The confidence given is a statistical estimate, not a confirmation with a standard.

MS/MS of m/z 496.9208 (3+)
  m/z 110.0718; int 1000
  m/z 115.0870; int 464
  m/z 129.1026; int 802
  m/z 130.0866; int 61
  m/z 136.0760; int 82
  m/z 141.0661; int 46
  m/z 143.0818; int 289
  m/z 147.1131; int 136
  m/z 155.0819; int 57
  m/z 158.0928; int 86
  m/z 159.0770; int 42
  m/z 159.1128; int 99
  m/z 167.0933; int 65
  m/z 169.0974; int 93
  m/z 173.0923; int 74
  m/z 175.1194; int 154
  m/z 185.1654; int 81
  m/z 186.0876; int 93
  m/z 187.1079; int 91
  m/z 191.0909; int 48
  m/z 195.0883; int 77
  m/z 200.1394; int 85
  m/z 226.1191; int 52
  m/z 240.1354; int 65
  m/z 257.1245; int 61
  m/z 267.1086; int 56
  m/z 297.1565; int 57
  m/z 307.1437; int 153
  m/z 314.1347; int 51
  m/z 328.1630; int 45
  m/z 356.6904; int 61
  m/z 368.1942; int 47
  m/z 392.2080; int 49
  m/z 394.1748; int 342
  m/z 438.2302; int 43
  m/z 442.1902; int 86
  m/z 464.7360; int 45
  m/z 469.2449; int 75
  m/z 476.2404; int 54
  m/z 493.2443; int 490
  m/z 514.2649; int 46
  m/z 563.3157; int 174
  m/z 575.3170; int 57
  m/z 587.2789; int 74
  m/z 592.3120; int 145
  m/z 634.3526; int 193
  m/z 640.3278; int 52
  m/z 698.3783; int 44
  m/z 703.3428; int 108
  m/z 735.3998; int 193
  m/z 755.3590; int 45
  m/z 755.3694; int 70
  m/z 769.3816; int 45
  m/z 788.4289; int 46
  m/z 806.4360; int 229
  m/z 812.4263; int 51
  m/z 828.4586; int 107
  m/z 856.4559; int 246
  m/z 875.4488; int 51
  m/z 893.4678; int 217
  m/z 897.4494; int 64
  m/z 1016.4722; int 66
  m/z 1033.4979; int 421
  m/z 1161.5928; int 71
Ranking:
#1 AANAKPTDQVVSC[Carbamidomethyl]K (confidence 0.99)
Modifications: carbamidomethylation on C13 | Formula: C61H105N19O22S | Bond coverage: 10 of 13 | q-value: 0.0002 | Protein: Protein translocase subunit SecD (secD, A0ABY3ZA68) | Position in protein: 254-267 | Protein's organism: Streptomyces rimosus | Neutral mass: 1487.741 Da
Marked peaks:
m/z 115.09: a2
m/z 129.10: y1-H2O
m/z 130.09: y1-NH3
m/z 143.08: b2
m/z 147.11: y1
m/z 257.12: b3
m/z 307.14: y2
m/z 314.13: internal PTD
m/z 328.16: b4
m/z 394.17: y3
m/z 442.19: internal PTDQ
m/z 493.24: y4
m/z 592.31: y5
m/z 640.33: internal PTDQVV
m/z 703.34: y6-NH3
m/z 769.38: b8
m/z 897.45: b9
m/z 1016.47: y9-NH3
m/z 1033.50: y9
m/z 1161.59: y10

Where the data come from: The sample is from Streptomyces rimosus subsp. rimosus. Recorded for this sample: material: cells. Enzyme used for proteolysis: trypsin. Data acquired on Q Exactive HF. The software merged each recognised isotope cluster into one peak at charge 1.